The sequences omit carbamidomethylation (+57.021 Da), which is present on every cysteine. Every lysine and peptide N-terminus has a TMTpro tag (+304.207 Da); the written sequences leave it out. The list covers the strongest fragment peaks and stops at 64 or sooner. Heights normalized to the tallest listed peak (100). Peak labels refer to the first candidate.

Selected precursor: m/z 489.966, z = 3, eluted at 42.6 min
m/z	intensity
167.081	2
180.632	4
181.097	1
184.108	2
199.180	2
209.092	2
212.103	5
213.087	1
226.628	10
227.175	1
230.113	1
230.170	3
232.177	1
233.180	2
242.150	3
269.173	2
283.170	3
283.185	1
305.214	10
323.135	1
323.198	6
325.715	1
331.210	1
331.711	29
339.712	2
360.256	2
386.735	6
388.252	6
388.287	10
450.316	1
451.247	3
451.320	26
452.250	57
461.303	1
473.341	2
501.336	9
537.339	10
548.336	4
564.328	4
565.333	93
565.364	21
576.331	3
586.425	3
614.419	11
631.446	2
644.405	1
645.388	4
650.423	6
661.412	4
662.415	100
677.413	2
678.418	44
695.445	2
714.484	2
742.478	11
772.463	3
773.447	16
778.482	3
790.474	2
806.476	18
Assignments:
y1 +K	451.320
y2 +N	565.364
y2(2+)	283.185
y3 +P	662.415
y3(2+)	331.711
y4 +Q	790.474
b1 +M[Oxidation]	452.250
b2 +L	565.333
b3 +L	678.418
b4 +Q	806.476
y2-17	548.336
y3-18	644.405
y3-17	645.388
y3-17(2+)	323.198
y4-18	772.463
y4-17	773.447
b2-64	501.336
b3-64	614.419
b4-64	742.478
a2	537.339
a3	650.423
a4	778.482
PN-28 internal	184.108
LL-28 internal	199.180
PN internal	212.103
LL internal	227.175
LQ internal	242.150
intact tag	305.214
Top hit: M[Oxidation]LLQPNK
P(correct): 0.99
Could also be: nothing close
Modifications: oxidation on M1
Elemental formula: C53[13C]14H116N12[15N]4O17S
Matched intensity: 85%
Bond coverage: 6 of 6
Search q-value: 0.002
From protein: V-type proton ATPase subunit C 1 (Atp6v1c1, Q9Z1G3)
Location: 319-325
Precursor neutral mass: 1466.876 Da
Cleavage: one end was not made by the enzyme
Residues the ladder does not order: none

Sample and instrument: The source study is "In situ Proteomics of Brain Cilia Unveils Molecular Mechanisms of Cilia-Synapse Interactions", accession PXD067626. In terms of species, the sample is from Mus musculus. Experimental condition: extract: streptavidin-enriched biotinylated proteins; fraction: fraction 11. Proteins were cut into peptides with trypsin. MS2 fragmentation method: HCD.